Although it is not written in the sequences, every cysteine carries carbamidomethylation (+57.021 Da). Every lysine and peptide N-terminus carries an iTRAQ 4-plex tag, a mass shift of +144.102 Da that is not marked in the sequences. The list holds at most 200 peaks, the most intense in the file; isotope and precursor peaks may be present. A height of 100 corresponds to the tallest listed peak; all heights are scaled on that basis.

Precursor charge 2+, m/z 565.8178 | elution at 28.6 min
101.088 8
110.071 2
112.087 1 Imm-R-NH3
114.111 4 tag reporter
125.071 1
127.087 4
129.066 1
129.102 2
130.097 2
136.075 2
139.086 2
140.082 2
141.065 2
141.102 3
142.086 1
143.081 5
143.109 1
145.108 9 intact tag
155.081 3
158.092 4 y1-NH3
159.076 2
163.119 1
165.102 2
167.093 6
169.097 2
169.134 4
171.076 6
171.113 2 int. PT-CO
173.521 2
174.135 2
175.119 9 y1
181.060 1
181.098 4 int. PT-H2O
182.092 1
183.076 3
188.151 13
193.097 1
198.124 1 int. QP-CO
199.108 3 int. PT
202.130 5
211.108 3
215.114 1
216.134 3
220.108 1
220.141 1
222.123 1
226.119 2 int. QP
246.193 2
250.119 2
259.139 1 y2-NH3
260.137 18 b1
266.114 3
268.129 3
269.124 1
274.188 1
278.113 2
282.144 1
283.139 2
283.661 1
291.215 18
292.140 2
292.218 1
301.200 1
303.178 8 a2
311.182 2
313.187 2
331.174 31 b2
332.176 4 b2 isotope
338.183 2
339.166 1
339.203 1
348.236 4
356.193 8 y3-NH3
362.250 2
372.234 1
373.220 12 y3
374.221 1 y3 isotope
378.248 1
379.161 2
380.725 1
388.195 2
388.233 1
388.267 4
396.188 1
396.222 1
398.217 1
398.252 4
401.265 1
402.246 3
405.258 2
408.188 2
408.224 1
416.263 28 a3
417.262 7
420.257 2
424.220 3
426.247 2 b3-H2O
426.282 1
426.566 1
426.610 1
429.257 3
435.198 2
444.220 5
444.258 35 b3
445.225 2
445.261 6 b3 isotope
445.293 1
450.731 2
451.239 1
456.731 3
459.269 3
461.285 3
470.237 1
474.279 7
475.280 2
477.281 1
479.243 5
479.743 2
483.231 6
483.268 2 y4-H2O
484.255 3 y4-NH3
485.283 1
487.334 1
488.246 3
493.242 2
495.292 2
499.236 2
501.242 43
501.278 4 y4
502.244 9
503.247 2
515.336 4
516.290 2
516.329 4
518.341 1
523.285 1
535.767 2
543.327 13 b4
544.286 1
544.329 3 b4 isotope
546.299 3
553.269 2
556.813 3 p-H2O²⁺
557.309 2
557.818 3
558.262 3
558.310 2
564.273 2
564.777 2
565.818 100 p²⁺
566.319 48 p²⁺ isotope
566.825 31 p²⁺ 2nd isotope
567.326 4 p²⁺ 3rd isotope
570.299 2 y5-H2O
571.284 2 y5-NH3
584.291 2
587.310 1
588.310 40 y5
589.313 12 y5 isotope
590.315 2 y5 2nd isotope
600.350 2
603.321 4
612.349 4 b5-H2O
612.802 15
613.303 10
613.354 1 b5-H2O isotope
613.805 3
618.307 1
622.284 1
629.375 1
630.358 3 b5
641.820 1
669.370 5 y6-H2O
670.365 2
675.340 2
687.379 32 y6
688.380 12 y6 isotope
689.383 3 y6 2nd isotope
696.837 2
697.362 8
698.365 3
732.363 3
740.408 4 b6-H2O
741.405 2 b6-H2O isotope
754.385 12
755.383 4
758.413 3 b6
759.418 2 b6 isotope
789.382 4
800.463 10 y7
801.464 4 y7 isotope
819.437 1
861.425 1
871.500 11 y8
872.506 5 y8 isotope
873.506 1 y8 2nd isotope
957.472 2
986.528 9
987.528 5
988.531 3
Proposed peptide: DALVSQPTR
Confidence: high
Formula: C45[13C]3H83N14[15N]O16
Theoretical neutral mass: 1129.6213 Da
Explained intensity: 56%
Source protein: Collagen alpha-1(XIV) chain (COL14A1, Q05707)
Protein positions: 1267-1275
Protein's organism: Homo sapiens
Precursor neutral mass: 1129.621 Da

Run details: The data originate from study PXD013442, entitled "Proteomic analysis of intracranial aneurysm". The sample was sourced from Homo sapiens. The study examines the proteomic basis of intracranial aneurysm formation, rupture and subsequent cerebral vasospasm. Pooled brain vessel tissue and serum from three patient subgroups with intracranial aneurysm and a control group without cerebrovascular disorder were compared by iTRAQ labelling, with each run holding all four groups. Conditions of this sample: material: brain vessel tissue; groups in itraq mix: control and three intracranial aneurysm subgroups (pooled). Digestion: trypsin. Instrument: LTQ Orbitrap, HCD.